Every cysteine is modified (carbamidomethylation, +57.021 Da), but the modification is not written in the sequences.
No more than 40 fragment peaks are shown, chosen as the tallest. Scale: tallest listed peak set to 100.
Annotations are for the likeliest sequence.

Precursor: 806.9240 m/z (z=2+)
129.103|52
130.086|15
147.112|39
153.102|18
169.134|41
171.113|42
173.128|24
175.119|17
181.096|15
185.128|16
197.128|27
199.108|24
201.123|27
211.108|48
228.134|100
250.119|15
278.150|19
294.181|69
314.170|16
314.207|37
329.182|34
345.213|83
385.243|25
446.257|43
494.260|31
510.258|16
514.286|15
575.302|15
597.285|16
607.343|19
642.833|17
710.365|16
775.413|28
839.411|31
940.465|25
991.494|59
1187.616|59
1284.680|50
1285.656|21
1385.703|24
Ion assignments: 147.11 = y1, 345.21 = y3, 446.26 = y4, 575.30 = y5, 775.41 = y7, 991.49 = y9, 1187.62 = y11, 1284.68 = y12, 642.83 = y12^2+, 1385.70 = y13, 228.13 = b2, 329.18 = b3, 129.10 = y1-H2O, 130.09 = y1-NH3, 211.11 = b2-NH3, 169.13 = int(PV-CO), 171.11 = int(TP-CO), 173.13 = int(SI-CO), 181.10 = int(TP-H2O), 197.13 = int(PV), 199.11 = int(TP), 201.12 = int(SI), 294.18 = int(PPV), 510.26 = int(PPVSE), 597.29 = int(PPVSES)
ID: VQTPPVSESIETPTK (99%)
Mods: none | Formula: C70H117N17O26 | Theoretical neutral mass: 1611.8356 Da | Error: -1.3 ppm | Bonds covered: 9 of 14 | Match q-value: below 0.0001 | Source protein: ImpA N-terminal domain-containing protein (PMI0737, B4ET49) | Protein positions: 197-211 | Neutral mass: 1611.833 Da

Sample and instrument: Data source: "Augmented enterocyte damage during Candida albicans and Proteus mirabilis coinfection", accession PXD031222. Species listed for the study: Candida albicans and Proteus mirabilis HI4320. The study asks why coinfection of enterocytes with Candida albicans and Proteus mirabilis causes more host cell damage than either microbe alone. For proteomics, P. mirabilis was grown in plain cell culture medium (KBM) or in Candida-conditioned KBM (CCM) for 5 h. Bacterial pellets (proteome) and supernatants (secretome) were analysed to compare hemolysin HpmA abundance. The sample: strain: HI4320; medium: KBM cell culture medium; treatment: none (unconditioned medium); time: 5 h. The protease used was trypsin. The mass spectrometer used for acquisition was Q Exactive HF.